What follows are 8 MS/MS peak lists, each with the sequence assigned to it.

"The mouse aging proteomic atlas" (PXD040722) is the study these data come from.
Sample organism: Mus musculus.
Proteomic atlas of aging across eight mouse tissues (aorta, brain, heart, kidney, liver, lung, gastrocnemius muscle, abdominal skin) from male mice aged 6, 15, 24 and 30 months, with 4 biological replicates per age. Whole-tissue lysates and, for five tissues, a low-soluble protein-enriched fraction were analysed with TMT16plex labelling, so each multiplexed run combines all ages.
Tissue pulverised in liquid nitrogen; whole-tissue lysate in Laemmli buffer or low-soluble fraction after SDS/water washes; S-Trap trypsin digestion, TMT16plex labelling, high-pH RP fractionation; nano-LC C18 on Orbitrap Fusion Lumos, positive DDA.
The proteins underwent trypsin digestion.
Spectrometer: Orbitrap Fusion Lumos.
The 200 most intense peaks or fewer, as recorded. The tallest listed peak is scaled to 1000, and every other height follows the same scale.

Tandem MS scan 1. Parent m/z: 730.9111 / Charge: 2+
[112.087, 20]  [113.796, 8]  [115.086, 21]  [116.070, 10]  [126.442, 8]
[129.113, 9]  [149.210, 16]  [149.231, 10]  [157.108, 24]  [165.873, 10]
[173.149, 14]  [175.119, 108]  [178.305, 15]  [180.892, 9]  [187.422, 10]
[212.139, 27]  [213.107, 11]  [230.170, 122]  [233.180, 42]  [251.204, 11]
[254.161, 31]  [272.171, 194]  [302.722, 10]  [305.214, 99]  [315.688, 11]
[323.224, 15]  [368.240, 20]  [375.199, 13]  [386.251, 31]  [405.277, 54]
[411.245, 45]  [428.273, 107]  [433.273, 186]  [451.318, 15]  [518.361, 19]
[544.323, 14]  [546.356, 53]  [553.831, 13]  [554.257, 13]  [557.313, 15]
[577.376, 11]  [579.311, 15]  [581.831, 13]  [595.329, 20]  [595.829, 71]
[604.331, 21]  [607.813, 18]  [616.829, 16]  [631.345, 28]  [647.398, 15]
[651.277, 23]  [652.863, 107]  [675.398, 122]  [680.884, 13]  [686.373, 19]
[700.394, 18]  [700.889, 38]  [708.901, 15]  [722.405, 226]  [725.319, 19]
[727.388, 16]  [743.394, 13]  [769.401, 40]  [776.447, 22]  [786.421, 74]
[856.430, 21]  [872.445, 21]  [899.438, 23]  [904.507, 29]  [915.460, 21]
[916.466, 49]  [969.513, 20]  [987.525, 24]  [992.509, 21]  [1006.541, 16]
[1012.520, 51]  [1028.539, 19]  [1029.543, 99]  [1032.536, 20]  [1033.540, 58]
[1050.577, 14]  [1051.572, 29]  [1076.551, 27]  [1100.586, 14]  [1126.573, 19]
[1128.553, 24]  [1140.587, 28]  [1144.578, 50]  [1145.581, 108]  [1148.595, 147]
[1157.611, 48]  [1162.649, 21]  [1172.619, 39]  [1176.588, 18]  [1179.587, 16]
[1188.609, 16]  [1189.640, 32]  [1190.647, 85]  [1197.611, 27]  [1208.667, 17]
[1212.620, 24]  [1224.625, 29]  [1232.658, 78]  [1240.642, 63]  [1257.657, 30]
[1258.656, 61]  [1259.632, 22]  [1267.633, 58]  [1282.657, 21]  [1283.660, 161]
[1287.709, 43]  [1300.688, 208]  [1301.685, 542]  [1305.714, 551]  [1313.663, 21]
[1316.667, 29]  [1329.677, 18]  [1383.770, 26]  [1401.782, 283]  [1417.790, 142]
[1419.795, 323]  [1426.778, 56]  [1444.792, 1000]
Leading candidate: [TMTpro]-QIETQERPR
Match confidence: secure
Neutral mass: 1459.808 Da
Ion assignments:
ion	m/z
immonium R-NH3	112.09
immonium R	129.11
y(1)-H2O	157.11
y(1)	175.12
y(2)-H2O	254.16
y(2)	272.17
tag ion	305.21
a(1)	405.28
y(3)-NH3	411.25
y(3)	428.27
b(1)	433.27
a(2)	518.36
b(2)	546.36
y(4)	557.31
b(7)++	595.33
a(3)	647.40
b(3)	675.40
p-NH3++	722.41
y(6)-NH3	769.40
b(4)	776.45
y(6)	786.42
b(5)	904.51
y(7)	915.46
y(8)	1028.54
b(6)	1033.54
b(7)-NH3	1172.62
b(7)	1189.64

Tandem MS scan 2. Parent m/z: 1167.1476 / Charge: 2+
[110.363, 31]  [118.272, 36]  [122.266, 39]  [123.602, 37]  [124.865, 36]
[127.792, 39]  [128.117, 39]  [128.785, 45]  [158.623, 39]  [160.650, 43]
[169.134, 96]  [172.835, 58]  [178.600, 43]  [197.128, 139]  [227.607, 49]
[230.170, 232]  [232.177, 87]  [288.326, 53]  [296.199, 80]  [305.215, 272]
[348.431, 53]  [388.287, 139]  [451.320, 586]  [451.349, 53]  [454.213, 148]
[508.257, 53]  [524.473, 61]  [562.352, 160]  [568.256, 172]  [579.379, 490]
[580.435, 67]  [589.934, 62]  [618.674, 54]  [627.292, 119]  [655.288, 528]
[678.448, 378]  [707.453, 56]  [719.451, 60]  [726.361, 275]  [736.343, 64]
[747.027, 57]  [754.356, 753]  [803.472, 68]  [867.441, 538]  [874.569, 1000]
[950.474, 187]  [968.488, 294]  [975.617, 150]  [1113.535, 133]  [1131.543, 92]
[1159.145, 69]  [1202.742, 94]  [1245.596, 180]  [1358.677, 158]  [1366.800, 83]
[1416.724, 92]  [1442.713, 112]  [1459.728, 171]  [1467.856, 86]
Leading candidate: [+304.2071]-C[+45.9877]NSVLTYNLTPVVQK[+304.2071]
Match confidence: probable
Neutral mass: 2332.281 Da
Ion assignments:
ion	m/z
int PV-CO	169.13
int PV	197.13
int PVV	296.20
tag ion	305.22
y(1)	451.32
b(1)	454.21
y(2)-NH3	562.35
b(2)	568.26
y(2)	579.38
a(3)	627.29
b(3)	655.29
y(3)	678.45
a(4)	726.36
b(4)-H2O	736.34
b(4)	754.36
b(5)	867.44
y(5)	874.57
b(6)-H2O	950.47
b(6)	968.49
y(6)	975.62
b(7)-H2O	1113.54
b(7)	1131.54
y(8)	1202.74
b(8)	1245.60
b(9)	1358.68
b(10)-NH3	1442.71
b(10)	1459.73

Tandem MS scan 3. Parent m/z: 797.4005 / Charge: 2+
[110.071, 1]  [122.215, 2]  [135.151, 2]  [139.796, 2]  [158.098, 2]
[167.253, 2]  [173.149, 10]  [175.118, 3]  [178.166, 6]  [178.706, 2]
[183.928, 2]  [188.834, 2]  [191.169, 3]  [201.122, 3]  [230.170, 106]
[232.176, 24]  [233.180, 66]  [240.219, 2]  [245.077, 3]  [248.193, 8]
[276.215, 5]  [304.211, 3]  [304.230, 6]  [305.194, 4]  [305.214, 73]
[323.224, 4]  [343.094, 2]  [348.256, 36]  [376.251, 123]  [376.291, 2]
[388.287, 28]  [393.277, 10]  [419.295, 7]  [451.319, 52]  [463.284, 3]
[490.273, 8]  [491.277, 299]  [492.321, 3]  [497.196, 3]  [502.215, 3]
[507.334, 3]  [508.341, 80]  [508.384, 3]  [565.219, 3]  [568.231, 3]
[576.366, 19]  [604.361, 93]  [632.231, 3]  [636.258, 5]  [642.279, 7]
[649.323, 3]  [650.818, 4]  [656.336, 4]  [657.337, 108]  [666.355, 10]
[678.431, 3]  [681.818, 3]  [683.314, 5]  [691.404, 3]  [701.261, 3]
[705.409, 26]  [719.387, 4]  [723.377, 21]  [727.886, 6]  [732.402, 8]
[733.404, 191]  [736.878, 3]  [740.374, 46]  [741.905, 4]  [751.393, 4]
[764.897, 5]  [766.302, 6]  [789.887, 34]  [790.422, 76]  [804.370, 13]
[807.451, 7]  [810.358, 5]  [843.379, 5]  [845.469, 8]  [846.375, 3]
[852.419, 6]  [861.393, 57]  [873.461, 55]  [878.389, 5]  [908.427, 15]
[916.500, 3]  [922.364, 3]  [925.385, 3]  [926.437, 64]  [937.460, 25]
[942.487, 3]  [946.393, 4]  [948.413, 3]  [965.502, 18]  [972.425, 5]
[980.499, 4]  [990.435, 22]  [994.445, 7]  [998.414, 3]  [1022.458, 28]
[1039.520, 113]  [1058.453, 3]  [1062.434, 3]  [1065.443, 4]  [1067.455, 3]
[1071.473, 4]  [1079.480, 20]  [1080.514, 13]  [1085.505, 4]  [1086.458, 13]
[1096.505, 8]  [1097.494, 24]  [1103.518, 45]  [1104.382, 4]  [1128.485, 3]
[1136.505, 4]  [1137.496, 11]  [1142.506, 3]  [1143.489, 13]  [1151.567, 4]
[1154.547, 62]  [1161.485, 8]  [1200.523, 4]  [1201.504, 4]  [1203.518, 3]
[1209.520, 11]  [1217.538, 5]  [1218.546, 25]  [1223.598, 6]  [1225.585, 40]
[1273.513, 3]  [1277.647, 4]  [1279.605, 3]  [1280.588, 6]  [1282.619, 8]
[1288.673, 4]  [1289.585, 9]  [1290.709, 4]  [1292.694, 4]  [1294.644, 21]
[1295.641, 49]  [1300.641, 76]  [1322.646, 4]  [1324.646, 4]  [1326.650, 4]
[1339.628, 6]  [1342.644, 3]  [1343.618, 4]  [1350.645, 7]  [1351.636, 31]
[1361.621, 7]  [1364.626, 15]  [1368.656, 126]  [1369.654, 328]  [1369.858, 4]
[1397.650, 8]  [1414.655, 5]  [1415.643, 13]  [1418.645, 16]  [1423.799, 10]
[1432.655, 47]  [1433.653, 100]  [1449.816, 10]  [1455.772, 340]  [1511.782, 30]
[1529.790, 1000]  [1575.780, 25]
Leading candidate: [+304.2071]-ADLEGM[+15.9949]C[+45.9877]GK[+304.2071]
Match confidence: probable
Neutral mass: 1592.786 Da
Ion assignments:
ion	m/z
reporter ion	135.15
tag ion	305.21
a(1)	348.26
b(1)	376.25
y(1)	451.32
a(2)	463.28
b(2)	491.28
y(2)	508.34
a(3)	576.37
b(3)	604.36
y(3)	657.34
a(4)	705.41
b(4)	733.40
y(4)-CH4SO	740.37
b(5)	790.42
y(4)	804.37
y(5)	861.39
b(6)-CH4SO	873.46
y(6)-CH4SO	926.44
b(6)	937.46
y(6)-H2O	972.43
y(6)	990.44
b(7)-CH4SO	1022.46
y(7)-CH4SO	1039.52
b(8)-CH4SO	1079.48
y(7)-H2O	1085.51
b(7)	1086.46
y(7)	1103.52
y(8)-CH4SO	1154.55
y(8)	1218.55

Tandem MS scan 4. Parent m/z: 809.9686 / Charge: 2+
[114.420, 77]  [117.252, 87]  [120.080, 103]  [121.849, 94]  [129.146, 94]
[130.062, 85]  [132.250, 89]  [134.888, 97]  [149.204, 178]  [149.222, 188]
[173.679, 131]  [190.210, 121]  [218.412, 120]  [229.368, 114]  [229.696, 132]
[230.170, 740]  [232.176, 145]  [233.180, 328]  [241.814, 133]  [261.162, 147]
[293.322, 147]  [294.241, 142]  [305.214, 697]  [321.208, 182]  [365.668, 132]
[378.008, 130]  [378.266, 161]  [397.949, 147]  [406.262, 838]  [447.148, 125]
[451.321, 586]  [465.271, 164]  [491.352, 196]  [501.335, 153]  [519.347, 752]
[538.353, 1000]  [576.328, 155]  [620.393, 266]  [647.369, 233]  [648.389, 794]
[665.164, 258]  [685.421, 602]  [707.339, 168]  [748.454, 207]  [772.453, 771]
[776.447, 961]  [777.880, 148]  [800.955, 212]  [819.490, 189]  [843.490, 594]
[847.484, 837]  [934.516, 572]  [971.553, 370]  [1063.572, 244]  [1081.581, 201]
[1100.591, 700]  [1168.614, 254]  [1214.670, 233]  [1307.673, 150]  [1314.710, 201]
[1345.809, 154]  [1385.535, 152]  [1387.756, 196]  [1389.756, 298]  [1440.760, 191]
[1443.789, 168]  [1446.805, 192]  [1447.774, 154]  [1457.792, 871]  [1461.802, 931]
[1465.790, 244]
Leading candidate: [TMTpro]-TIEQASFSK[TMTpro]
Match confidence: secure
Neutral mass: 1617.923 Da
Ion assignments:
ion	m/z
immonium F	120.08
tag ion	305.21
a(1)	378.27
b(1)	406.26
y(1)	451.32
a(2)	491.35
b(2)-H2O	501.34
b(2)	519.35
y(2)	538.35
a(3)	620.39
b(3)	648.39
y(3)	685.42
a(4)	748.45
y(4)	772.45
b(4)	776.45
a(5)	819.49
y(5)	843.49
b(5)	847.48
b(6)	934.52
y(6)	971.55
b(7)-H2O	1063.57
b(7)	1081.58
y(7)	1100.59
b(8)	1168.61

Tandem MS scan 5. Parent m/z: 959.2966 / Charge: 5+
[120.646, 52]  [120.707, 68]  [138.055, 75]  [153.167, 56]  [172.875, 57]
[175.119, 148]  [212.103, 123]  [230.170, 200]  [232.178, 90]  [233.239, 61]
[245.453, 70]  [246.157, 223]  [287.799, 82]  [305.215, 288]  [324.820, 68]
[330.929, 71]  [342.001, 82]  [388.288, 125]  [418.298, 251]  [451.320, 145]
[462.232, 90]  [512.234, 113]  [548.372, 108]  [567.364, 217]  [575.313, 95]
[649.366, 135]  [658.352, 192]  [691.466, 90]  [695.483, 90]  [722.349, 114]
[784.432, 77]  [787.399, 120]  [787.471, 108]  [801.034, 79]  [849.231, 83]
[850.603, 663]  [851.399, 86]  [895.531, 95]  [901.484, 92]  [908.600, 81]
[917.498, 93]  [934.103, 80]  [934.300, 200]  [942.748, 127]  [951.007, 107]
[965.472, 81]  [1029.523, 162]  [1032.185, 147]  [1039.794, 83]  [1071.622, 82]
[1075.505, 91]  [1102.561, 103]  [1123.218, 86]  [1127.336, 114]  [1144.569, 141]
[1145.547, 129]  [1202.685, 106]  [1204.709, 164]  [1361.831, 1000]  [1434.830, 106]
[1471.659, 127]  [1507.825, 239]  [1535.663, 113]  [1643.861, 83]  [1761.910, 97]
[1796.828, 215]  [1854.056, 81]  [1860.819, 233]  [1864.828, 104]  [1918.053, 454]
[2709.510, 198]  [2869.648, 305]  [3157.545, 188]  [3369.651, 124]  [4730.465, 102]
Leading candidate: [TMTpro]-LK[TMTpro]PGEIDPNPETK[TMTpro]PARPDPIDM[Oxidation]DEDELEM[Oxidation]LSEAR
Match confidence: probable
Neutral mass: 4791.447 Da
Ion assignments:
ion	m/z
y(1)	175.12
y(2)	246.16
tag ion	305.22
b(1)	418.30
y(4)	462.23
int PGEID	512.23
b(5)++	567.36
y(5)	575.31
y(6)-CH4SO	658.35
y(6)	722.35
y(7)-CH4SO	787.40
b(2)	850.60
y(7)	851.40
y(9)-CH4SO	1029.52
y(9)-H2O	1075.51
b(7)	1361.83
b(18)++	1434.83
y(13)-CH4SO	1535.66
y(16)-CH4SO	1860.82

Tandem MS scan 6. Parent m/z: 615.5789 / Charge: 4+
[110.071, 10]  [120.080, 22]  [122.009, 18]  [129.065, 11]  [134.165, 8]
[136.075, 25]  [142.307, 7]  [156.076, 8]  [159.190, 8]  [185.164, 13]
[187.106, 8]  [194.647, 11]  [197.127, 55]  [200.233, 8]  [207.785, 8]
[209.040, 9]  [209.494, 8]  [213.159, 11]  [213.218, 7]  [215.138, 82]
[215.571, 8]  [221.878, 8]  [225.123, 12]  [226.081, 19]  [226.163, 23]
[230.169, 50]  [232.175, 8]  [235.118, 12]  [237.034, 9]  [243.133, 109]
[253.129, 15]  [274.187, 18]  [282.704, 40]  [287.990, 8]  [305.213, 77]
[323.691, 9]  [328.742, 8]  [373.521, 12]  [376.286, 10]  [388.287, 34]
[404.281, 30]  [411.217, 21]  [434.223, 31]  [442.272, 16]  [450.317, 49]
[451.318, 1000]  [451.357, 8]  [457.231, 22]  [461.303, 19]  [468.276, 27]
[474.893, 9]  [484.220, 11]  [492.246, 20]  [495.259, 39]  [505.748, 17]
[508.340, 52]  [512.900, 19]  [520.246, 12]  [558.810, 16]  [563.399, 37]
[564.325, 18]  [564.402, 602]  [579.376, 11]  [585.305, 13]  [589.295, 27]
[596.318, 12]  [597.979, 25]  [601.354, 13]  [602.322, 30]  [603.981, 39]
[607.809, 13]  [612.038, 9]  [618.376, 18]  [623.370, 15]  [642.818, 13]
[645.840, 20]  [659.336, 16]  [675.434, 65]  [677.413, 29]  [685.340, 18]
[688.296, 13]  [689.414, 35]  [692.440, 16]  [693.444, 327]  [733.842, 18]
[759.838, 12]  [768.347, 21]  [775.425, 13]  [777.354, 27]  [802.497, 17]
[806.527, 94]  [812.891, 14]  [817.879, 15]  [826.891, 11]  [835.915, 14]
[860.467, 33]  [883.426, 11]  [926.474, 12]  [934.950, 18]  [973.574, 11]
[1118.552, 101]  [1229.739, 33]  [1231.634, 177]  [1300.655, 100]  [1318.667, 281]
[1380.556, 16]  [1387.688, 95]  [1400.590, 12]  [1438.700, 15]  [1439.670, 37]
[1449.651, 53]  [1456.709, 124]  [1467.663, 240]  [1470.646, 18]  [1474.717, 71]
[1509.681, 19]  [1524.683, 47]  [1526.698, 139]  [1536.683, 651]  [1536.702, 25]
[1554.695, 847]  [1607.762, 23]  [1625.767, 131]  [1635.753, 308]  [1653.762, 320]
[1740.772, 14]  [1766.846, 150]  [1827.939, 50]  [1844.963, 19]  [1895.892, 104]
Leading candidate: [+304.2071]-HFRDEELSC[+45.9877]SVLELK[+304.2071]
Match confidence: probable
Neutral mass: 2458.286 Da
Ion assignments:
ion	m/z
immonium H	110.07
immonium F	120.08
int VL-CO	185.16
int SV	187.11
int SC[+45.9877]-CO	209.04
int VL	213.16
int EL-CO	215.14
int EL-H2O	225.12
y(1)++	226.16
int SC[+45.9877]	237.03
int EL	243.13
y(2)++	282.70
tag ion	305.21
b(6)+++	373.52
b(7)+++	411.22
b(1)	442.27
y(1)	451.32
b(5)++	495.26
y(2)	564.40
b(7)-NH3++	607.81
y(3)-H2O	675.43
y(3)	693.44
y(4)	806.53
b(4)	860.47
b(6)	1118.55
b(7)	1231.63
b(8)-H2O	1300.66
b(8)	1318.67
a(9)	1439.67
b(9)-H2O	1449.65
b(9)	1467.66
a(10)	1526.70
b(10)-H2O	1536.68
b(10)	1554.70
a(11)	1625.77
b(11)-H2O	1635.75
b(11)	1653.76
b(12)	1766.85
b(13)	1895.89

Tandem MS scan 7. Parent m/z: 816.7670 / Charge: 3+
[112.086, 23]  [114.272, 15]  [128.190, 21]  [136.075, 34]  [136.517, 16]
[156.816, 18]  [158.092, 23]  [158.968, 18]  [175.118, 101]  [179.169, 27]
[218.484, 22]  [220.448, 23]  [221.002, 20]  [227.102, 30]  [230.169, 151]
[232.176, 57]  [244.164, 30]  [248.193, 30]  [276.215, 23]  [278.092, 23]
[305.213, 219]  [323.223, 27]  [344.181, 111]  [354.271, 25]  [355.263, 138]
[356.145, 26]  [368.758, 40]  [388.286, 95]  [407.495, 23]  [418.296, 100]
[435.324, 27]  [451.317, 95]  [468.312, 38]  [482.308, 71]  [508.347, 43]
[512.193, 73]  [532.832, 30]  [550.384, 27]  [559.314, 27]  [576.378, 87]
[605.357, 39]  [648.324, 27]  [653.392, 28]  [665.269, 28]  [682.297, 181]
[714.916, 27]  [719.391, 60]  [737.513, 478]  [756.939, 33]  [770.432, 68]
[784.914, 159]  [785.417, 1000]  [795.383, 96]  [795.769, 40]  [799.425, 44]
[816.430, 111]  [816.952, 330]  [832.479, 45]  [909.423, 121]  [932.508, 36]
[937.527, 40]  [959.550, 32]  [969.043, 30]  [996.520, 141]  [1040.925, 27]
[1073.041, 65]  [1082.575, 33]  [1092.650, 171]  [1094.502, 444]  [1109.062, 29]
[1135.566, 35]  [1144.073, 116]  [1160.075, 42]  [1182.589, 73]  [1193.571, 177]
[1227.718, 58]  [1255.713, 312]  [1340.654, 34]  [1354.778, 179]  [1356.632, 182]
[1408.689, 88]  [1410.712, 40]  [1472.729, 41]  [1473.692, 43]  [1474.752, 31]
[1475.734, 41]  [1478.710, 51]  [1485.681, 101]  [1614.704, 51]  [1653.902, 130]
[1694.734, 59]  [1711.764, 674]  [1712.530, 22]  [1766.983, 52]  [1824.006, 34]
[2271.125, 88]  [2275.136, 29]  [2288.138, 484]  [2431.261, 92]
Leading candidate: [+304.2071]-K[+304.2071]PEEYVGQNIGLSTC[+45.9877]R
Match confidence: probable
Neutral mass: 2447.279 Da
Ion assignments:
ion	m/z
immonium R-NH3	112.09
immonium Y	136.08
y(1)-NH3	158.09
y(1)	175.12
int PE	227.10
tag ion	305.21
int PEE	356.15
b(3)++	482.31
y(4)	512.19
y(6)-NH3	665.27
y(6)	682.30
b(1)	737.51
b(8)++	770.43
y(7)	795.38
y(8)	909.42
b(12)++	969.04
b(4)	1092.65
y(10)	1094.50
y(11)	1193.57
a(5)	1227.72
b(5)	1255.71
b(6)	1354.78
y(12)	1356.63
y(13)	1485.68
y(14)	1614.70
b(9)	1653.90
y(15)-NH3	1694.73
y(15)	1711.76
b(10)	1766.98
b(11)	1824.01

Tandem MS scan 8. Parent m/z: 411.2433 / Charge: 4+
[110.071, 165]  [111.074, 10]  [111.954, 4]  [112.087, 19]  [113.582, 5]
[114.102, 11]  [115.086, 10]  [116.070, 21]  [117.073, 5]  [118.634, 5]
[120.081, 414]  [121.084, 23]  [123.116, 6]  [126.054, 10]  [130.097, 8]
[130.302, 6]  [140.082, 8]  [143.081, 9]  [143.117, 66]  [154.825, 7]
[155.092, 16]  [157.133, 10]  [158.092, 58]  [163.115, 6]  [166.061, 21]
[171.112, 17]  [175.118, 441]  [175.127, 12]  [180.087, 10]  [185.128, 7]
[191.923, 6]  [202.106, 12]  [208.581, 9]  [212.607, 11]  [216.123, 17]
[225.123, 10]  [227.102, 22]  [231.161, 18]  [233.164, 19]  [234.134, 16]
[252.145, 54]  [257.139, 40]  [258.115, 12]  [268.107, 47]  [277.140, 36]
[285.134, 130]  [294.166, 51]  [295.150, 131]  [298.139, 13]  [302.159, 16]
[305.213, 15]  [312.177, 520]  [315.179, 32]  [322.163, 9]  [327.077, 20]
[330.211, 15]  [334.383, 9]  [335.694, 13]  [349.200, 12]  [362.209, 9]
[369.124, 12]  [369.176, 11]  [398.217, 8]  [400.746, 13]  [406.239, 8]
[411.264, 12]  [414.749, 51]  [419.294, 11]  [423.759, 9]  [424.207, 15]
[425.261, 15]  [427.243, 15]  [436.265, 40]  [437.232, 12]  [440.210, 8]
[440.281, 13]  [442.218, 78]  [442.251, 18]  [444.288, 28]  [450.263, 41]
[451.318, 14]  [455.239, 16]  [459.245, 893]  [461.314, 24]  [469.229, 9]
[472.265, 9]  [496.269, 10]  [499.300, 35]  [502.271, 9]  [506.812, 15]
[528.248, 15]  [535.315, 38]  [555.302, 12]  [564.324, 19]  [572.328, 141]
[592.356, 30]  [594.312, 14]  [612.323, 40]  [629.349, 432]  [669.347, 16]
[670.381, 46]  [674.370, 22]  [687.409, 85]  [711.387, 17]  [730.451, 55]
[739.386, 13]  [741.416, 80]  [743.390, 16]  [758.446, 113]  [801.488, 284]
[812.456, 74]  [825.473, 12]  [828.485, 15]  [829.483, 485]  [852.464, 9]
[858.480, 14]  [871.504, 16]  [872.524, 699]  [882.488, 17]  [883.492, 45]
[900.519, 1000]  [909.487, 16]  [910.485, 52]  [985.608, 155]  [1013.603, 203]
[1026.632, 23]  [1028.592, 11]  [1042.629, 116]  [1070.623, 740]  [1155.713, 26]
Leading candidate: [TMTpro]-RPEAAALGLFHR
Match confidence: secure
Neutral mass: 1640.944 Da
Ion assignments:
ion	m/z
immonium H	110.07
immonium H isotope	111.07
immonium R-NH3	112.09
int AA-CO	115.09
immonium F	120.08
immonium F isotope	121.08
int AA	143.08
int LG-CO	143.12
int AL-CO	157.13
y(1)-NH3	158.09
int LG	171.11
y(1)	175.12
int AL	185.13
int PE	227.10
b(1)++	231.16
int FH-CO	257.14
int FH	285.13
y(2)-H2O	294.17
y(2)-NH3	295.15
int PEA	298.14
tag ion	305.21
y(2)	312.18
y(5)++	315.18
b(3)-NH3++	335.69
int PEAA	369.18
int LFH	398.22
b(5)-H2O++	406.24
int PEAAA	440.21
y(3)-NH3	442.22
b(6)-NH3++	442.25
int GLFH	455.24
y(3)	459.25
b(1)	461.31
y(4)-NH3	555.30
y(4)	572.33
b(9)++	592.36
y(5)-NH3	612.32
y(5)	629.35
b(3)-NH3	670.38
b(3)	687.41
a(4)	730.45
b(4)-NH3	741.42
b(4)	758.45
a(5)	801.49
b(5)-NH3	812.46
b(5)	829.48
a(6)	872.52
b(6)-NH3	883.49
b(6)	900.52
a(7)	985.61
b(7)	1013.60
a(8)	1042.63
b(8)	1070.62